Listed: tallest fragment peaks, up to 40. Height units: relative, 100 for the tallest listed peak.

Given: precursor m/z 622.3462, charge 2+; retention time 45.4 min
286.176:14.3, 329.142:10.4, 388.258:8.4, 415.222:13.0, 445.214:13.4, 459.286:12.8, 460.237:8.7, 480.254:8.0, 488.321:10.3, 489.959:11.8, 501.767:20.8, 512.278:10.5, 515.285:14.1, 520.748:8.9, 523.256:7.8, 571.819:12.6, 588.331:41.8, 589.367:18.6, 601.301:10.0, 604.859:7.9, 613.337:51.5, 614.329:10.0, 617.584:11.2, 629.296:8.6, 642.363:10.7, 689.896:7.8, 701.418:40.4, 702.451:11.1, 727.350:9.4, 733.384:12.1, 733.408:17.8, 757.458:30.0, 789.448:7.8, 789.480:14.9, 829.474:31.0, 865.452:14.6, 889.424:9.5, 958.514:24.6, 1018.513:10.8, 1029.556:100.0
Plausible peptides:
  TLAEQLEAGIAK	99%
Formula: C54H94N14O19; Calculated monoisotopic mass: 1242.6820 Da; Precursor error: -3.3 ppm; Explained intensity: 54%; Backbone bonds with an ion: 8 of 11; Protein's organism: Bos taurus; Measured neutral mass: 1242.678 Da
Ions assigned:
ion	m/z
b3+	286.176
int AEQ	329.142
y4+	388.258
b4+	415.222
y5+	459.286
y10++	515.285
y11++	571.819
y6+	588.331
prec-H2O++	613.337
y7+	701.418
y8+	829.474
y9+	958.514
y10+	1029.556

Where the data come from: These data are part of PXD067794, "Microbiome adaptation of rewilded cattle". Sample organism: Bos taurus. The sample: material: feces; setting: rewilded free-ranging herd, forest and coastal foraging; extract: microbial cell protein, in-gel tryptic digest. Digestion was done with trypsin. Data acquired on timsTOF Pro.